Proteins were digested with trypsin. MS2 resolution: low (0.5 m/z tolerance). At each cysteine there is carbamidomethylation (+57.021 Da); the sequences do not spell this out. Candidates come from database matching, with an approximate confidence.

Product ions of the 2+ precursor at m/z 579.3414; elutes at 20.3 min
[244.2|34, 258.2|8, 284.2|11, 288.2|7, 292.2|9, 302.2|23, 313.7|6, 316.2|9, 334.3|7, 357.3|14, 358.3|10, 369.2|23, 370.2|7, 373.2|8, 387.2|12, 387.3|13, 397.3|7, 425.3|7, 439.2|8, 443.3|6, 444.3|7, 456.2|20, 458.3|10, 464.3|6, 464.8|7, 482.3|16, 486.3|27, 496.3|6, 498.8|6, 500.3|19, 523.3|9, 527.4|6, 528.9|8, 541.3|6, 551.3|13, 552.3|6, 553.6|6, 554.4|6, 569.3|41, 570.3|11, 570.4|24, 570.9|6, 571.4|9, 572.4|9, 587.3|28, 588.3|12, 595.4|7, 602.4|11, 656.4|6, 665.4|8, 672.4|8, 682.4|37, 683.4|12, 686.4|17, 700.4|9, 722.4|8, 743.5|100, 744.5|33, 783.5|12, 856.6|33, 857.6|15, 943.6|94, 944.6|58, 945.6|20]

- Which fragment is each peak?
  244.2: y_2, 284.2: b_3-H2O, 302.2: b_3, 357.3: y_3, 387.3: a_4, 397.3: b_4-H2O, 444.3: a_5, 458.3: y_4, 528.9: y_10^2, 569.3: b_6-H2O, 571.4: y_5, 587.3: b_6, 588.3: b_6 13C, 672.4: a_7, 682.4: b_7-H2O, 683.4: b_7-H2O 13C, 686.4: y_6, 700.4: b_7, 743.5: y_7, 744.5: y_7 13C, 783.5: b_8-H2O, 856.6: y_8, 857.6: y_8 13C, 943.6: y_9, 944.6: y_9 13C

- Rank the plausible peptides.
  TLSIGDLTIPK (confidence 0.99)

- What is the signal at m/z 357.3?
  The peak at m/z 357.3 belongs to y_3, i.e. the last 3 residues (IPK), charge 1+.

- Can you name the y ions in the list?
  y2, y3, y4, y5, y6, y7, y8, y9 and y10.

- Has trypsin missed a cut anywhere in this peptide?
  None were missed.